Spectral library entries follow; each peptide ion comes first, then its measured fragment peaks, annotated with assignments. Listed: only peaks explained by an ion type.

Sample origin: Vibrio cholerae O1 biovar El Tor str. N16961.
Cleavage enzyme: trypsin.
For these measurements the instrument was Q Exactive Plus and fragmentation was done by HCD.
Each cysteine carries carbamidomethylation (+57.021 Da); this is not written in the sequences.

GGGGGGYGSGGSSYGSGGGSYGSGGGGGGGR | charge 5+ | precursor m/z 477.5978
115.050 24 b2
117.065 6 int GS-CO
127.050 11 int GS-H2O
136.075 100 imm Y
145.060 11 int GS
172.071 8 b3
173.594 4 y4++
175.118 3 y1
184.071 9 int GSG-H2O
201.098 4 a4
202.082 5 int GSG
202.103 5 y5++
221.091 5 int GY
223.106 7 int SY-CO
229.092 6 b4
230.616 4 y6++
232.140 3 y2
251.101 3 int SY
259.102 4 int GSGG
286.113 4 b5
289.160 10 y3
325.124 9 b6-H2O
343.134 6 b6
346.181 21 y4
350.658 3 y10-H2O++
403.203 24 y5
460.225 24 y6
488.188 8 b7-H2O
506.196 3 b7
517.245 21 y7
545.209 8 b8-H2O
574.267 26 y8
632.238 3 b9-H2O
661.295 10 y9
700.309 8 y10-H2O
701.298 3 y10-NH3
718.320 21 y10
833.311 4 b12-H2O
881.386 4 y11
920.346 3 b13-H2O
Estimated probability: 99%